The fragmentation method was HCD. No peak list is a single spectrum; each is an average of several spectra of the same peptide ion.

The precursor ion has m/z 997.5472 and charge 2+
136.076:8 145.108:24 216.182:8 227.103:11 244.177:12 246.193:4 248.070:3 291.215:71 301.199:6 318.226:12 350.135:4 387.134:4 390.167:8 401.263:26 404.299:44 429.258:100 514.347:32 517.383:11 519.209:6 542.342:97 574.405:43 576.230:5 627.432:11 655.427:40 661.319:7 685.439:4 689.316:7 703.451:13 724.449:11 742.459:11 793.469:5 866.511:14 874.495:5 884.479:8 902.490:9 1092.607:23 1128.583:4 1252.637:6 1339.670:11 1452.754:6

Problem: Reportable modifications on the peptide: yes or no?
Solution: Yes. Modification list: an iTRAQ 4-plex tag on the N-terminus, carbamidomethylation on C7 and an iTRAQ 4-plex tag on K15.

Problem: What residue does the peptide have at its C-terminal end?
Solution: Lysine (K)

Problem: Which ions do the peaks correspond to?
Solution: Y immonium at 136.076; cleaved tag at 145.108; a1 at 216.182; internal PE at 227.103; b1 at 244.177; internal SC(cam) at 248.070; y1 at 291.215; b2 at 301.199; internal YEG at 350.135; internal C(cam)PE at 387.134; internal PEY at 390.167; a3 at 401.263; y2 at 404.299; b3 at 429.258; a4 at 514.347; y3 at 517.383; internal PEYE at 519.209; b4 at 542.342; y4 at 574.405; internal PEYEG at 576.230; a5 at 627.432; b5 at 655.427; y5-H2O at 685.439; internal PEYEGL at 689.316; y5 at 703.451; b6-H2O at 724.449; b6 at 742.459; y6 at 866.511; a7 at 874.495; b7-H2O at 884.479; b7 at 902.490; y8 at 1092.607; b9 at 1128.583; y9 at 1252.637; y10 at 1339.670; y11 at 1452.754

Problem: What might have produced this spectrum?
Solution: (itraq4)-VGQLISC(cam)PEYEGLIK(itraq4) (confident, 99%)

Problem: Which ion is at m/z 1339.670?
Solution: m/z 1339.670 is identified as y10, representing the last 10 residues (SCPEYEGLIK), charge 1+.